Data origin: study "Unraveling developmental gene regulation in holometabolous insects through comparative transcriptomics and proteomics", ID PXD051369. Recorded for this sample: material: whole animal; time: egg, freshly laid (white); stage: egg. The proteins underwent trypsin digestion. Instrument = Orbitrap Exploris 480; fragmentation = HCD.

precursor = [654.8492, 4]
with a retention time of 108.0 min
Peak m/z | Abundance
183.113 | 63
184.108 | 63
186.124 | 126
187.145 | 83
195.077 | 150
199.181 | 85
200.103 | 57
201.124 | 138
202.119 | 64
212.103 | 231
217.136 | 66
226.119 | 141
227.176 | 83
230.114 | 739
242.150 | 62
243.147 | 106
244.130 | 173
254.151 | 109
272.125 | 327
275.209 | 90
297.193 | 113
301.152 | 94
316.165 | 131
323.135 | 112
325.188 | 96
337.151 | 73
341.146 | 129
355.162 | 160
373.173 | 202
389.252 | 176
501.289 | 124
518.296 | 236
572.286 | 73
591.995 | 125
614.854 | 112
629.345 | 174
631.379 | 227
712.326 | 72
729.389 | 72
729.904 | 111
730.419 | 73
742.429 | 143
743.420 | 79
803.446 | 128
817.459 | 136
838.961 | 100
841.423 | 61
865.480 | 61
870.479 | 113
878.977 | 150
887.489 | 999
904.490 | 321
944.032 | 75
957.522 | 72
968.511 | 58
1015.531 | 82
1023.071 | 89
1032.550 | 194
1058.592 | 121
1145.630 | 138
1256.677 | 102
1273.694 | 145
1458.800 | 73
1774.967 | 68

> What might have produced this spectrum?
DGVTQAGTLPAFK(+57.02)QIQSWIENKK (0.90)

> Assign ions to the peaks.
887.489 → y14^2
230.114 → internal TQ
272.125 → b3
904.490 → y7
518.296 → y4
212.103 → internal TQ-H2O
631.379 → y5
373.173 → b4
1032.550 → y8
389.252 → y3
629.345 → internal PAFK(+57.02)Q
244.130 → a3
355.162 → b4-H2O
878.977 → y14-NH3^2
1273.694 → y10
742.429 → internal PAFK(+57.02)QI
201.124 → internal VT
1145.630 → y9
817.459 → y6
316.165 → internal PAF
803.446 → y12^2
591.995 → y14^3
1058.592 → y18^2
729.904 → y11^2
243.147 → internal NK
1256.677 → y10-NH3
838.961 → y13^2
301.152 → internal TQA
275.209 → y2
1023.071 → y17^2
1015.531 → y8-NH3
944.032 → y15^2
1458.800 → y11
712.326 → b8-H2O
202.119 → internal TQ-CO
183.113 → internal VT-H2O
242.150 → internal QI
200.103 → internal QA

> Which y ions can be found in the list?
y2, y3, y4, y5, y6, y7, y8, y9, y10, y11, y12, y13, y14, y15, y17 and y18.

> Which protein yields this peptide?
Vitellogenin (VG, Q27309), residues 503 to 525; the same sequence is also encoded elsewhere (other genes: 1).

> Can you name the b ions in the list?
b3 and b4.

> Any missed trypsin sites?
It contains 1, located after K22.